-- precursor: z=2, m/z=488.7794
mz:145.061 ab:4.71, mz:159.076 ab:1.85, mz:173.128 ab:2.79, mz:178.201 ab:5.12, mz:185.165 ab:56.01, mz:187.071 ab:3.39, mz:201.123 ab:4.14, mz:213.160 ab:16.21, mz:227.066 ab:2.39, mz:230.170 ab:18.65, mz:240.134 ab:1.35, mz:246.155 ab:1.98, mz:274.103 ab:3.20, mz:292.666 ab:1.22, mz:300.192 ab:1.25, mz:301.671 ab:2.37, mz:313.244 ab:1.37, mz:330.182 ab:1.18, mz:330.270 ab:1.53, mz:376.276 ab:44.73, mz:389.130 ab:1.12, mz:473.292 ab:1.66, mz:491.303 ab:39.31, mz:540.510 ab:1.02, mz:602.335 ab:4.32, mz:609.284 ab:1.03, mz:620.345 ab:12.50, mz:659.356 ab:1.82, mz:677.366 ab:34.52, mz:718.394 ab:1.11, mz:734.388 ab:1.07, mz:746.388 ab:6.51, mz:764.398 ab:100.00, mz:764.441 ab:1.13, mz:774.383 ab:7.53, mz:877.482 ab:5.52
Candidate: VLSGEDK[TMT6plex] [very high]
Modified residues: a TMT 6/10/11-plex tag on K7
Elemental formula: C39[13C]4H74N9[15N]O15
Calculated monoisotopic mass: 975.5440 Da
Error: +0.3 ppm
Matched intensity: 92%
Bonds covered: 6 of 6
Precursor neutral mass: 975.544 Da
Residues whose order the peaks leave open: none
Marked peaks:
y1: 376.276
y2: 491.303
y3: 620.345
y4: 677.366
y5: 764.398
y6: 877.482
b2: 213.160
b3: 300.192
y2-H2O: 473.292
y3-H2O: 602.335
y4-H2O: 659.356
y4-H2O^2: 330.182
y5-H2O: 746.388
a2: 185.165
internal SG: 145.061
internal GE-CO: 159.076
internal LS-CO: 173.128
internal GE: 187.071
internal LS: 201.123
internal SGE: 274.103
internal SGED: 389.130
cleaved tag: 230.170

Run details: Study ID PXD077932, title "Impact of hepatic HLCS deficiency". organism=Mus musculus. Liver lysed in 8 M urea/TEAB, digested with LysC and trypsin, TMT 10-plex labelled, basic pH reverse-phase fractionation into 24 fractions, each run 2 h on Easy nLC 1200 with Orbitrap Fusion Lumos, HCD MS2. Sample conditions: run type: fraction series; material: liver; genotype: Hlcs floxed; time: 24 h fasted; tmt mix: eGFP-injected control and iCre-injected Hlcs liver knockout; fraction: 8. Proteins were cut into peptides with trypsin. Recorded with HCD fragmentation (instrument: Orbitrap Fusion Lumos).